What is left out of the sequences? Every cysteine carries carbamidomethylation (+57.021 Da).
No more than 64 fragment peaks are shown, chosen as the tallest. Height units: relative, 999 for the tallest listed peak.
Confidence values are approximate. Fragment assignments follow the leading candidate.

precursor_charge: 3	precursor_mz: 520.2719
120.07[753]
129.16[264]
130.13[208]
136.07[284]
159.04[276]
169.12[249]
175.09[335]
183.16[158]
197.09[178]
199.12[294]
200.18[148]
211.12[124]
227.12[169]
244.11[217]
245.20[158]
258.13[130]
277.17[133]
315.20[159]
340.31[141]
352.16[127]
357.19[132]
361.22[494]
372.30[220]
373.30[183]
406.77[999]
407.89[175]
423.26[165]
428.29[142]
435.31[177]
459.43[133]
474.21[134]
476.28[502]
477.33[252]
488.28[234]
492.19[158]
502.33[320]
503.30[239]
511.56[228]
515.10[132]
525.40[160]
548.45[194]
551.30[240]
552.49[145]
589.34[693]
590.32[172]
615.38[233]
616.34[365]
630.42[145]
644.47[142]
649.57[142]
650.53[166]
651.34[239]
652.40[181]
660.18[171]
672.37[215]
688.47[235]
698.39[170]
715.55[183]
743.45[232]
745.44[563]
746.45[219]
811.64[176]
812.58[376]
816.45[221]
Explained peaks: imm F (120.07), y1 (175.09), b2 (244.11), b3 (315.20), y3 (361.22), b7++ (372.30), b4 (428.29), y4 (476.28), b5 (525.40), y5 (589.34), y5 isotope (590.32), b6 (672.37), y6 (688.47), b7 (743.45), y7 (745.44), y7 isotope (746.45), y8 (816.45)
Best match: WGALPFAAGVIDGER
Conf.: high
Mods: none
Molecular formula: C72H107N19O20
Calculated monoisotopic mass: 1557.7940 Da
Error: -0.1 ppm
Bonds covered: 12 of 14
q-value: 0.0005
From protein: Transmembrane protein (TGME49_222300, S8GU09)
Neutral mass: 1557.794 Da
Order taken from the database: W1-G2, G13-E14

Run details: Sampled organism(s): Toxoplasma gondii. Digest: trypsin. What were the spectra measured on? Orbitrap Eclipse. MS2 resolution: low (0.5 m/z tolerance).